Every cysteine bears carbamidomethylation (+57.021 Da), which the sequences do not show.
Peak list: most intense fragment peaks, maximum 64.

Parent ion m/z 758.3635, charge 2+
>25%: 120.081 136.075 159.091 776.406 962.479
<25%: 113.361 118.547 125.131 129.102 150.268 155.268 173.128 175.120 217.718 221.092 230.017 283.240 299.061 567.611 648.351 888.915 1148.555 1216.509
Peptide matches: {"YGFWWQQTMLR": 0.99}
PTMs: none | Molecular formula: C73H98N18O16S | Theoretical neutral mass: 1514.7129 Da | Precursor error: -0.3 ppm | Bond coverage: 6 of 10 | Protein match: Lactoylglutathione lyase (TGGT1_248400, S7V0K3) | Position in protein: 17-27 | Protein's organism: Toxoplasma gondii | Order taken from the database: Y1-G2, Q7-L10
Assignments: immonium F = 120.081, immonium Y = 136.075, immonium W = 159.091, y1 = 175.120, b2 = 221.092, y5 = 648.351, y6 = 776.406, y7 = 962.479, y8 = 1148.555

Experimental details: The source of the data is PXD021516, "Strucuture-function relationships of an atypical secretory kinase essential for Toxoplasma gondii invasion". The sample was prepared from Toxoplasma gondii GT1. Digested with trypsin. The mass spectrometer used for acquisition was Q Exactive Plus.